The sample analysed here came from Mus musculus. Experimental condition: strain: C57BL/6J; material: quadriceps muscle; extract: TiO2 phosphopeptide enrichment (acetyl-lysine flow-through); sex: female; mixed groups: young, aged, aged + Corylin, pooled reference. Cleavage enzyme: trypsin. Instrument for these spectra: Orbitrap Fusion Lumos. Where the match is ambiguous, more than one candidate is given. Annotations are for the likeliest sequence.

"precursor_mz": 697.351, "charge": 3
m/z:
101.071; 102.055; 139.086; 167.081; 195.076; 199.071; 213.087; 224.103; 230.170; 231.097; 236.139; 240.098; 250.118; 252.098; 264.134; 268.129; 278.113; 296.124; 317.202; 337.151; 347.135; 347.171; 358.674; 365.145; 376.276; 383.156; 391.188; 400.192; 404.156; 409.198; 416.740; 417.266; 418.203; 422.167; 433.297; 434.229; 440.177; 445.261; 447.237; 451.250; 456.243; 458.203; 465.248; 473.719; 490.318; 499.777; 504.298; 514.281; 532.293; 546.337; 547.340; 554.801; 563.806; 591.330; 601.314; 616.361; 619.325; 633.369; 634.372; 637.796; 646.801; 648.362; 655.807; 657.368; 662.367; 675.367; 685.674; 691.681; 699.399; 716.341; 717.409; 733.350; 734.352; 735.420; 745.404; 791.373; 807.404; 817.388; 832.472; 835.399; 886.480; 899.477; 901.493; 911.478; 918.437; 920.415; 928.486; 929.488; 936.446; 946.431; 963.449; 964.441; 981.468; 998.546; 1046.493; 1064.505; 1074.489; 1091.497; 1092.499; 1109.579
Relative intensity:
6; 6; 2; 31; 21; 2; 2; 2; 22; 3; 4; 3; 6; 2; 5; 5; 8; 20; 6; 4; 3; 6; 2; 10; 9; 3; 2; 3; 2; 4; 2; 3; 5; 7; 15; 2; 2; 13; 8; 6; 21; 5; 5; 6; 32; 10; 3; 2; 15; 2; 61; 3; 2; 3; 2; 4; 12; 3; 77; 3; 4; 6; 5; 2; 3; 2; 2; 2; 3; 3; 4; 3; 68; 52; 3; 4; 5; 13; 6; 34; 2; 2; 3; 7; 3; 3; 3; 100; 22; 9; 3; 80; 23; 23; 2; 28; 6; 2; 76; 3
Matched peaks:
- immonium Q, 101.071
- immonium E, 102.055
- internal-PS(-h2o)-28, 139.086
- internal-PS(-h2o), 167.081
- internal-TE-18, 213.087
- whole tag, 230.170
- internal-TE, 231.097
- internal-S(-h2o)PT-18, 250.118
- internal-PS(-h2o)P, 264.134
- internal-S(-h2o)PT, 268.129
- b1, 317.202
- y1, 376.276
- y7^2, 416.740
- a2, 417.266
- y2, 433.297
- b2, 445.261
- y8^2, 451.250
- y3, 490.318
- y9^2, 499.777
- a3, 504.298
- b3-18, 514.281
- b3, 532.293
- y4, 547.340
- y10-18^2, 554.801
- y10^2, 563.806
- a4, 591.330
- b4-18, 601.314
- y5-18, 616.361
- b4, 619.325
- y5, 634.372
- prec-17^3, 691.681
- b5-18, 716.341
- y6-18, 717.409
- b5, 734.352
- y6, 735.420
- a6, 807.404
- b6-18, 817.388
- y7, 832.472
- b6, 835.399
- y8, 901.493
- a7, 936.446
- b7-18, 946.431
- b7, 964.441
- y9, 998.546
- a8, 1064.505
- b8-18, 1074.489
- b8, 1092.499
- y10-17, 1109.579
Rank 1: (tmt)-SQSSDTEQPS(-h2o)PTSGGGK(tmt) 90%
Modified residues: a TMT 6/10/11-plex tag on the N-terminus, dehydration on S10 and a TMT 6/10/11-plex tag on K17; Molecular formula: C80[13C]8H142N22[15N]2O34; Monoisotopic mass: 2089.0329 Da; Share of listed intensity explained: 69%; Cleavages seen: 16 of 16; Source protein: Eukaryotic translation initiation factor 4B (Eif4b, Q8BGD9); Species: Mus musculus; Observed mass: 2089.031 Da